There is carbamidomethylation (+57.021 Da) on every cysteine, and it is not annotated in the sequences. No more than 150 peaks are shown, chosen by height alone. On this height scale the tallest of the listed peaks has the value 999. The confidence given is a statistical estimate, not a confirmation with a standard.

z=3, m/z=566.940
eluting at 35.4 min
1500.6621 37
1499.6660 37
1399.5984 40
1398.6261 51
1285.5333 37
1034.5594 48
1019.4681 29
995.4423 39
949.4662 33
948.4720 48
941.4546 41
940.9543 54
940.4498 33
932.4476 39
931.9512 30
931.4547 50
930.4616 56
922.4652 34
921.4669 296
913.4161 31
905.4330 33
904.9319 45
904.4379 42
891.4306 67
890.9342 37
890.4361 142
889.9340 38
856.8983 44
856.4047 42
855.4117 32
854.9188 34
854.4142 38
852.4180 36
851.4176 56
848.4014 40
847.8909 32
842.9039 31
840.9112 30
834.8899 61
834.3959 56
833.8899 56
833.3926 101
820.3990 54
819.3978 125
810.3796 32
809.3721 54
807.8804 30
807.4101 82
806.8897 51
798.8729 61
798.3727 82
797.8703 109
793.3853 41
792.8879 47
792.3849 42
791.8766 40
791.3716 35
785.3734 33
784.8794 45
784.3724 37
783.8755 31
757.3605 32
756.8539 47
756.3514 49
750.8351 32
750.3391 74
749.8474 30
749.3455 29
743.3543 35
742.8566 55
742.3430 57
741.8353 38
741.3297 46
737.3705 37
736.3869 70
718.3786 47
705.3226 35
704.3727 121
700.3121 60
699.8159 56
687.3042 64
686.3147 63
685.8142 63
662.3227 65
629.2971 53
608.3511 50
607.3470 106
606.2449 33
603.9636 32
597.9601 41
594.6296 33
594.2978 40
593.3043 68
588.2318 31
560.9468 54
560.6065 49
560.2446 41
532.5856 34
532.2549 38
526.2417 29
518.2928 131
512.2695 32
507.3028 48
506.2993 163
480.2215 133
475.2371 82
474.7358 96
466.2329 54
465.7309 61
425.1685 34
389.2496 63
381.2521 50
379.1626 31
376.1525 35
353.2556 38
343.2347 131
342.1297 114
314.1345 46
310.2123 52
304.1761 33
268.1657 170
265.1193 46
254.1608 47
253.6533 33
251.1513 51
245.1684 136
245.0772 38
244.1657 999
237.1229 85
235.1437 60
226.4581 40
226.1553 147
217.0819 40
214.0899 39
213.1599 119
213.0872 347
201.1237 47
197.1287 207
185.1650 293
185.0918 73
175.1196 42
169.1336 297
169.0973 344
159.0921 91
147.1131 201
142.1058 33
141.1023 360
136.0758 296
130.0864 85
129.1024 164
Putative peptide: HINDLSEADWETLR 0.90
Modifications: none; Calculated monoisotopic mass: 1697.8009 Da; Matched intensity: 11%; Bonds covered: 10 of 13; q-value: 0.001
Peak annotations:
175.1196	y1+
389.2496	y3+
518.2928	y4+
704.3727	y5+
819.3978	y6+
890.4361	y7+
1019.4681	y8+
251.1513	b2+
480.2215	b4+
593.3043	b5+
809.3721	b7+
995.4423	b9+
662.3227	b6-H2O+
791.3716	b7-H2O+
159.0921	imm W
810.3796	b7+ M+1
820.3990	y6+ M+1

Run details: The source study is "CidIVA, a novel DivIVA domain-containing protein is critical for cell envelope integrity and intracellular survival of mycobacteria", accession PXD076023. Protease: trypsin. Instrument used: orbitrap. Fragmentation used: HCD.